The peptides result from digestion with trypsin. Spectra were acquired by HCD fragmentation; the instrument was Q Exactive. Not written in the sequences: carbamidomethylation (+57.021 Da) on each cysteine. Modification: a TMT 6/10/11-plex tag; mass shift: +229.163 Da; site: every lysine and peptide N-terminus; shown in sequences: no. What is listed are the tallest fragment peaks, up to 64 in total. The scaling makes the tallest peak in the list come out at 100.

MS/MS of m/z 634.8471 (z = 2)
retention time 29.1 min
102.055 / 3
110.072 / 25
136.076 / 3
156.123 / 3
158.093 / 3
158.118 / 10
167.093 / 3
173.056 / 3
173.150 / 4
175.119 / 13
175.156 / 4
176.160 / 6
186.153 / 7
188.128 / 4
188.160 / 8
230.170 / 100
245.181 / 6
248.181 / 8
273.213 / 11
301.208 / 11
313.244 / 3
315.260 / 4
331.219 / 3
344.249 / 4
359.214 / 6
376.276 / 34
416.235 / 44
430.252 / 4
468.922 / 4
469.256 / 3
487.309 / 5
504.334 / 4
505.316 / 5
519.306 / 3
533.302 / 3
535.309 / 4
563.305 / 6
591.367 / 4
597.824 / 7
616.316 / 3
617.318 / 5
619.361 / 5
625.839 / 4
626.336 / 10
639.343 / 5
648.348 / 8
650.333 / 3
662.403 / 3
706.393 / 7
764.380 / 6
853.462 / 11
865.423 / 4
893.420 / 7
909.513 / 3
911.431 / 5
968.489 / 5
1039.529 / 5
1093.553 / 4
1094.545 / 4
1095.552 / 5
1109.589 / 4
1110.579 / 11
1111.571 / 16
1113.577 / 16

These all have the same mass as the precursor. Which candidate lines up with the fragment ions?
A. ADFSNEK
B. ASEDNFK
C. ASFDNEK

The answer is A.

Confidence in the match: 99%
Fragment ions: [(230.170, "whole tag"), (416.235, "b2"), (376.276, "y1"), (853.462, "y5"), (301.208, "b1"), (273.213, "a1"), (626.336, "precursor-NH3++"), (706.393, "y4"), (893.420, "b6"), (764.380, "b5"), (563.305, "b3"), (487.309, "y2-H2O"), (505.316, "y2"), (968.489, "y6"), (619.361, "y3"), (865.423, "a6"), (535.309, "a3"), (625.839, "precursor-H2O++"), (102.055, "imm(E)"), (650.333, "b4")]